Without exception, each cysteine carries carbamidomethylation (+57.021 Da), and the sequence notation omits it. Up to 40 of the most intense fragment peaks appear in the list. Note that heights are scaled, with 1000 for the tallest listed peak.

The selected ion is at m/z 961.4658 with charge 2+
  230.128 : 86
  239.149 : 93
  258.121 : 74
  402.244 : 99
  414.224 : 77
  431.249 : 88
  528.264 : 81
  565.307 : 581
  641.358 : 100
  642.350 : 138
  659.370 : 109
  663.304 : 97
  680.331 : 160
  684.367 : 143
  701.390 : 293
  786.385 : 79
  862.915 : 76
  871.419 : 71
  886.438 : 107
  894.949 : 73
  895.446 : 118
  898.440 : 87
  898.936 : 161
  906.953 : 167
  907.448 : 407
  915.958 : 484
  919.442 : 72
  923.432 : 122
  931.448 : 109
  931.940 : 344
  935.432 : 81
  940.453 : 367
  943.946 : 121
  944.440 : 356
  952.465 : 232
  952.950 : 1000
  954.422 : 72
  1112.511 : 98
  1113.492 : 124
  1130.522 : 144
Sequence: AWRNRCQNRDVRQY
Probability: 0.90
Theoretical neutral mass: 1920.9238 Da | Precursor error: -3.5 ppm | Bonds covered: 6 of 13 | Source protein: Lysozyme C (LYZ, P61626) | Observed mass: 1920.917 Da
Assignments:
ion	m/z
y4	565.307
y5	680.331
b2	258.121
b3	414.224
b4	528.264
b5	684.367
y5-NH3	663.304
a2	230.128
parent-H2O++	952.465
parent-NH3++	952.950

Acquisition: Sample origin: Homo sapiens. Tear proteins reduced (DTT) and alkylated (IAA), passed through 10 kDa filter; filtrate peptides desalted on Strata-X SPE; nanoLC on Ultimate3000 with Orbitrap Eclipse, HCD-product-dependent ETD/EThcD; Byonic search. Sample details: material: tear fluid; extract: endogenous peptides (10 kDa filtrate). Enzyme field: none; sample not digested. Run on Orbitrap Eclipse, fragmented with HCD.